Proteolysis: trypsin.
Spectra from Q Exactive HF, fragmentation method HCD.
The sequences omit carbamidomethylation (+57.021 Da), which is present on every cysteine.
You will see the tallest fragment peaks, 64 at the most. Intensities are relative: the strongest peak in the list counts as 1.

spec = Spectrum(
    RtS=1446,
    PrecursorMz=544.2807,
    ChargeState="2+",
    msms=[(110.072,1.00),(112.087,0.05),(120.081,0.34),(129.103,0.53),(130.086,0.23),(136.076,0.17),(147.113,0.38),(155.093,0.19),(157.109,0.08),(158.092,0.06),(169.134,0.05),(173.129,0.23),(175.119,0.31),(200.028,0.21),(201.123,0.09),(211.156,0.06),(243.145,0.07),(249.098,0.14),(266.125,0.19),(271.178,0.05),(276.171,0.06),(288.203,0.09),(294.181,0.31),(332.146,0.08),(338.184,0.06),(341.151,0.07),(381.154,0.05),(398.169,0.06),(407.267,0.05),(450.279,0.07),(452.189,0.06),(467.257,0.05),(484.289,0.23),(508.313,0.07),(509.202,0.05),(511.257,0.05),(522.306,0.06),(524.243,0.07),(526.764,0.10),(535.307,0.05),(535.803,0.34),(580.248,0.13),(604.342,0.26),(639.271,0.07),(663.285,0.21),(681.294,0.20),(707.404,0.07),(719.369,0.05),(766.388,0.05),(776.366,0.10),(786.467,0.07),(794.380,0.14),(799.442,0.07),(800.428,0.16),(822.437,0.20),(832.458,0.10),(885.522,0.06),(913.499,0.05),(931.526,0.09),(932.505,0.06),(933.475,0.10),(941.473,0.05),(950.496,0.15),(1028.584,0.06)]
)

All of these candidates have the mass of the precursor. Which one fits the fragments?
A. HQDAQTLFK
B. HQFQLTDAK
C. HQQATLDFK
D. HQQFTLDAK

Which one? A, HQDAQTLFK. Totals of matched b and y ions: 14 for A, 5 for B, 6 for C and 4 for D.

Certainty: 99%
Annotated peaks: 110.072 = imm H; 120.081 = imm F; 129.103 = y1-18; 130.086 = y1-17; 147.113 = y1; 249.098 = b2-17; 266.125 = b2; 276.171 = y2-18; 294.181 = y2; 332.146 = b6-18^2; 341.151 = b6^2; 381.154 = b3; 407.267 = y3; 452.189 = b4; 508.313 = y4; 580.248 = b5; 663.285 = b6-18; 681.294 = b6; 707.404 = y6; 766.388 = a7; 776.366 = b7-18; 794.380 = b7; 822.437 = y7; 933.475 = y8-17; 950.496 = y8
Probably co-isolated: RVIDTTNIR [z=2] - 175.119 = y1; 288.203 = y2; 484.289 = b4; 604.342 = y5; 719.369 = y6; 800.428 = b7; 832.458 = y7; 931.526 = y8